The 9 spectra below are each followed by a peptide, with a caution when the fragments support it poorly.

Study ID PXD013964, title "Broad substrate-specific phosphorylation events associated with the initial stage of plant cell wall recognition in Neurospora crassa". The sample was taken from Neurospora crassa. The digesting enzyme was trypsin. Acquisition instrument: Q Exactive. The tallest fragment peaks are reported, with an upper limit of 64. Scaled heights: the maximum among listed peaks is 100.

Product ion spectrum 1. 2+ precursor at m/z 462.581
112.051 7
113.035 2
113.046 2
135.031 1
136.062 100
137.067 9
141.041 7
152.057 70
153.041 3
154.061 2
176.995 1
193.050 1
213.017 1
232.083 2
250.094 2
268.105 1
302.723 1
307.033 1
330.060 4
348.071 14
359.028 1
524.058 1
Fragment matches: no assignments
Match: no reliable match

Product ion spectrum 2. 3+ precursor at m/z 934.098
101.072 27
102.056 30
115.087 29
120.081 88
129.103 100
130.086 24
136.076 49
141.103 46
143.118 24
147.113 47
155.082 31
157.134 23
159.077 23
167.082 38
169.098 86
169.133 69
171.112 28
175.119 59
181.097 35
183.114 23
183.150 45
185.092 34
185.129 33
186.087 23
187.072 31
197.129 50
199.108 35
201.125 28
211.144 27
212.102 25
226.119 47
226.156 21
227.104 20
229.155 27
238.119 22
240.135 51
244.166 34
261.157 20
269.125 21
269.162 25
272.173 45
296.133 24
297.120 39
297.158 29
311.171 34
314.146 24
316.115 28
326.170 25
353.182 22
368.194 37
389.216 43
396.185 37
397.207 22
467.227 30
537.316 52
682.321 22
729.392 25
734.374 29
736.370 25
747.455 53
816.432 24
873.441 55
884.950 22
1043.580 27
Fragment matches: no assignments
Match: not identified

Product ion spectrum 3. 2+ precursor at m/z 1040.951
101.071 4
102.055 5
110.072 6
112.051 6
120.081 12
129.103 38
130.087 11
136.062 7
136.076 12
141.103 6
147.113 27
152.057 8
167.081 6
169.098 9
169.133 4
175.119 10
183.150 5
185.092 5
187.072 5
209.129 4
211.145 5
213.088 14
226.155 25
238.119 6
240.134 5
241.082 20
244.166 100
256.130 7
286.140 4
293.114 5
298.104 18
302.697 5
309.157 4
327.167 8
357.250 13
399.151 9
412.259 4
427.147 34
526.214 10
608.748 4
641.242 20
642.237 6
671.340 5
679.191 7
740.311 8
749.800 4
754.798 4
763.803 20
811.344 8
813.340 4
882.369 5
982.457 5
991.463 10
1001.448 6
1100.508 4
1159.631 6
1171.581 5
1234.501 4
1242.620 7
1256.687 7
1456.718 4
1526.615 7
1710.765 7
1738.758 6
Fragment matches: no assignments
Match: no confident match

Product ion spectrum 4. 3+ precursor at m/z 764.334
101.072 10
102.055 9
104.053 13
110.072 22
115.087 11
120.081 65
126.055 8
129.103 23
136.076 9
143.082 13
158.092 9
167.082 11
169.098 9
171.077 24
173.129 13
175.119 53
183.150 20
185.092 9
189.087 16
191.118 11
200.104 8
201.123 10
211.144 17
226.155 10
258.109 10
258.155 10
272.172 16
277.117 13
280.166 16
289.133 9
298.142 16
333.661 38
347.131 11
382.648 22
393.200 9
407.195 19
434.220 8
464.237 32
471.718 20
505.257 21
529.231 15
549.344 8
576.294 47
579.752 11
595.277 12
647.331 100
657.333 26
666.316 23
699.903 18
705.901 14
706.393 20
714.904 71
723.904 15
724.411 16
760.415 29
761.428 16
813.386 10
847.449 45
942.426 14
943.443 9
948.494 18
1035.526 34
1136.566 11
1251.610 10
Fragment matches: no assignments
Match: unknown

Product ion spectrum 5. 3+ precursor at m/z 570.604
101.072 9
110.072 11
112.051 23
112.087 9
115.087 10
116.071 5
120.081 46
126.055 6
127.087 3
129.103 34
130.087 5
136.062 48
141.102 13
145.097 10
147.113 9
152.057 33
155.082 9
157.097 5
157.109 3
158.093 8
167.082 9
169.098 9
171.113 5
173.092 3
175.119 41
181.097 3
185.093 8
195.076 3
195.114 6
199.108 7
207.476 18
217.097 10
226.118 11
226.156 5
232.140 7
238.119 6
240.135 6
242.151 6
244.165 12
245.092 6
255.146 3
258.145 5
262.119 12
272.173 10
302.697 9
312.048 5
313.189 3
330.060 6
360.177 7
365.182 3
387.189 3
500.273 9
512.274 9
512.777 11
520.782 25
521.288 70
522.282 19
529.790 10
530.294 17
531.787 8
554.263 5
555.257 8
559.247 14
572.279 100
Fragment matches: no assignments
Match: none found

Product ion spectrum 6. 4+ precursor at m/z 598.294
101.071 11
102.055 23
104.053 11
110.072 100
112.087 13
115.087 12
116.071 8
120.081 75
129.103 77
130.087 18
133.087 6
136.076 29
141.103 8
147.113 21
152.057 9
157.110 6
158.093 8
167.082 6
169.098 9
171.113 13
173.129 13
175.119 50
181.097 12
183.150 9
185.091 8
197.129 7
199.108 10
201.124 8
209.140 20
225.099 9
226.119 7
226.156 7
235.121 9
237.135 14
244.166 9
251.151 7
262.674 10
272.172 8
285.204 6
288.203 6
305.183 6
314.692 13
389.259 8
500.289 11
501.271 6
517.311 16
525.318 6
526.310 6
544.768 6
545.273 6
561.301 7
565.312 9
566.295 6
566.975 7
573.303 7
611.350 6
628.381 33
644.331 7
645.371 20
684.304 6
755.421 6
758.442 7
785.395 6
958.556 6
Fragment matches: no assignments
Match: unidentified

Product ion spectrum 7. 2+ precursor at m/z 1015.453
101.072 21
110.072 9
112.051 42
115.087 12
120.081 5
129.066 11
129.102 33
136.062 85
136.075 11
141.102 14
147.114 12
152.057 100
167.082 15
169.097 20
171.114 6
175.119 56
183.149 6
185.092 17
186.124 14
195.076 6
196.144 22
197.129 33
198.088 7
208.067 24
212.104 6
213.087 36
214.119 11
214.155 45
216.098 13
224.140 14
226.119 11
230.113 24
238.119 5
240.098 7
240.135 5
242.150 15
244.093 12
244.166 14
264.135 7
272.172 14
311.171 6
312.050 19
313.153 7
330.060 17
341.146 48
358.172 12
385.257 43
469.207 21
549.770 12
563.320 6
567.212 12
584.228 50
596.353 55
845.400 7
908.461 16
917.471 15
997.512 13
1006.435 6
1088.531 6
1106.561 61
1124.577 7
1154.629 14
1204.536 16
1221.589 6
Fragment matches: no assignments
Match: none found

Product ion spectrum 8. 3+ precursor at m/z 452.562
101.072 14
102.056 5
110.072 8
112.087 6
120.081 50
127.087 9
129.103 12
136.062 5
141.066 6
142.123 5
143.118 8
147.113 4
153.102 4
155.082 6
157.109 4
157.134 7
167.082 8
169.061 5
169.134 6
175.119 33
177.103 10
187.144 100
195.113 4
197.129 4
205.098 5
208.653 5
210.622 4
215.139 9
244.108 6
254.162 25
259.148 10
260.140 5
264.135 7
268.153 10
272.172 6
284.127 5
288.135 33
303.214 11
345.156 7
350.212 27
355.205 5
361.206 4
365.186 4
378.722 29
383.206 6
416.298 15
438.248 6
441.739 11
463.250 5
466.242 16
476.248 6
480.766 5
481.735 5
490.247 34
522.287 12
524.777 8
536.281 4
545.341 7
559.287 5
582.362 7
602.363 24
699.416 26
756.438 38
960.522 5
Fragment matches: no assignments
Match: unassigned

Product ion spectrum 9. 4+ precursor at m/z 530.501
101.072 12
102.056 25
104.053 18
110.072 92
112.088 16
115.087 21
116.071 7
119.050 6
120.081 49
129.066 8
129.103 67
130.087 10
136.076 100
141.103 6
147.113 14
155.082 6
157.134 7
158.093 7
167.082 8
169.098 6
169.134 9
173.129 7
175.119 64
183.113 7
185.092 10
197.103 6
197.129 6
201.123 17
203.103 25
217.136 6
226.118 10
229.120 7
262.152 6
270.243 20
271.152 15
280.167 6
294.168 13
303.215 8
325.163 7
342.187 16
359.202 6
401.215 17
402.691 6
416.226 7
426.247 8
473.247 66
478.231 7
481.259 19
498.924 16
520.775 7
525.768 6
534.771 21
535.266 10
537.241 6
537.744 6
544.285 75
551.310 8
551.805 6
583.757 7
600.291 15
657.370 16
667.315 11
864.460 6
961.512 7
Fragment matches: no assignments
Match: no peptide assigned